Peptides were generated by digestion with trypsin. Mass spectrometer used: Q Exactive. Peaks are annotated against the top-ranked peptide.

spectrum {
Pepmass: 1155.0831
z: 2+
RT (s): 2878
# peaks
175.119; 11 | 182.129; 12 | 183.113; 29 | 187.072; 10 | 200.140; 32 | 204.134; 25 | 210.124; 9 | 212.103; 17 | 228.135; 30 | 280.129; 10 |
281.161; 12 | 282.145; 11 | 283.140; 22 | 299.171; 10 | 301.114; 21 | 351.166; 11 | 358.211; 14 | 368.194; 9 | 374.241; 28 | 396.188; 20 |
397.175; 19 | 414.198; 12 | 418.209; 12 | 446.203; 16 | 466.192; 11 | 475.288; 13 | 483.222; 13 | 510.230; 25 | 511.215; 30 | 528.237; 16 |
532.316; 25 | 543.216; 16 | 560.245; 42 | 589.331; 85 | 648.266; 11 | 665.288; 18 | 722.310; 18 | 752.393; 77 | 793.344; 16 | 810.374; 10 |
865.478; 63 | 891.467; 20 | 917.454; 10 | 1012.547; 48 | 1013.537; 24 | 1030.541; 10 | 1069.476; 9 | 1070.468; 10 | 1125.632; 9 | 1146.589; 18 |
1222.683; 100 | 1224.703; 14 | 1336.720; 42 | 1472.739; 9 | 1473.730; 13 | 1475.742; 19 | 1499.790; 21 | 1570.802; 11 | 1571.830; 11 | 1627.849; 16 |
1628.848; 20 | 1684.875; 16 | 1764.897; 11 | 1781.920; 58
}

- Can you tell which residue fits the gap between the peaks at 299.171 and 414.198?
  Gap of 115.027 observed, consistent with residue mass 115.027 for aspartate (D).

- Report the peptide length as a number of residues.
  Its length is 23 residues.

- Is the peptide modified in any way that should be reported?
  None.

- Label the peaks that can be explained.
  y12+	1222.683
y7+	589.331
y8+	752.393
y9+	865.478
y18+	1781.920
y10+	1012.547
internal PGGAYN	560.245
y13+	1336.720
a2+	200.140
b5-NH3+	511.215
b2+	228.135
y4+	374.241
b5-H2O+	510.230
y2+	204.134
internal PGGA	283.140
internal ADN	301.114
y14+	1499.790
b4-H2O+	396.188
y18++	891.467
y16+ 13C	1628.848
b4-NH3+	397.175
b7-NH3+	665.288
b8-NH3+	722.310
internal NP	212.103
y17+	1684.875
b9-NH3+	793.344
b5+	528.237
y16+	1627.849
internal AYNP	446.203
internal PLF	358.211
y5+	475.288
b4+	414.198
b3-H2O+	281.161
b3-NH3+	282.145
y18-NH3+	1764.897
b3+	299.171
b9+	810.374
internal AD	187.072
y11+	1125.632
b2-H2O+	210.124
b11-H2O+	1069.476

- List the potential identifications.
  QVADNPGGAYNPLFLYGGTGLGK (0.99)

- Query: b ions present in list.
  b2, b3, b4, b5 and b9.

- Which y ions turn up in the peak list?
  y2, y4, y5, y7, y8, y9, y10, y11, y12, y13, y14, y16, y17 and y18.